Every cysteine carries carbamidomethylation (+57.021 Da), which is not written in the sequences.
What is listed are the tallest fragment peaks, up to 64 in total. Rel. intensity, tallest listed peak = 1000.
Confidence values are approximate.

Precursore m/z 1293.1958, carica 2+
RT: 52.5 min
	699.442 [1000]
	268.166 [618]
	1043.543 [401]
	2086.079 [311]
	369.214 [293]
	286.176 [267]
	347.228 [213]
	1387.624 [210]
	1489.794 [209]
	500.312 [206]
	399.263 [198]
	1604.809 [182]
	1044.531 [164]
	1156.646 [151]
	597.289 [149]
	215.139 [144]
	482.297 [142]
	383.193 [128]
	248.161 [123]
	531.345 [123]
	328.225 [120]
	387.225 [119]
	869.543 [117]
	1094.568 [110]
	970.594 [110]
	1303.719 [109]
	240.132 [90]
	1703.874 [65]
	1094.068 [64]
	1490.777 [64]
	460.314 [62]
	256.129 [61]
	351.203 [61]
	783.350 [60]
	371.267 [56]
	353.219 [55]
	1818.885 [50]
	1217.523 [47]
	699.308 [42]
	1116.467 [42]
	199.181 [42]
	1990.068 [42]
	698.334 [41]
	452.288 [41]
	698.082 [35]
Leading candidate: ATIITPGLDVDGEFGETGIPAAIVTK - near certain
Modifications: none
Formula: C116H189N27O39
Monoisotopic mass: 2584.3636 Da
Precursor mass error: +5.2 ppm
Intensity explained: 86%
Backbone bonds with an ion: 16 of 25
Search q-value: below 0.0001
Measured neutral mass: 2584.377 Da
Fragment annotation:
215.139  internal TI
240.132  internal PAA
248.161  y2
256.129  internal TPG
268.166  b3-H2O
286.176  b3
328.225  internal TII
347.228  y3
353.219  internal IPAA
369.214  internal ITPG
371.267  a4
383.193  internal PGLD
399.263  b4
452.288  internal PAAIV
460.314  y4
482.297  b5-H2O
500.312  b5
531.345  y5
597.289  internal PGLDVD
699.442  y7
869.543  y9
970.594  y10
1043.543  y21 2+
1094.068  y22 2+
1094.568  y22 2+ isotope
1156.646  y12
1303.719  y13
1489.794  y15
1604.809  y16
1703.874  y17
1818.885  y18
2086.079  y21

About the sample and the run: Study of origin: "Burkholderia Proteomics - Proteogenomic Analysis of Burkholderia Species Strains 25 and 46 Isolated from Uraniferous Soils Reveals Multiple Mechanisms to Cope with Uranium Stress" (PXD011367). Species: Burkholderia sp. H5.7(2011). Recorded for this sample: strain: SRS-46; genome: SAMN08567954; material: cells; treatment: untreated (no uranium); dose: 0 µM uranium; time: 1 day; medium: 4 M medium with 0.04% yeast extract. Digestion was done with trypsin. Spectra from Q Exactive.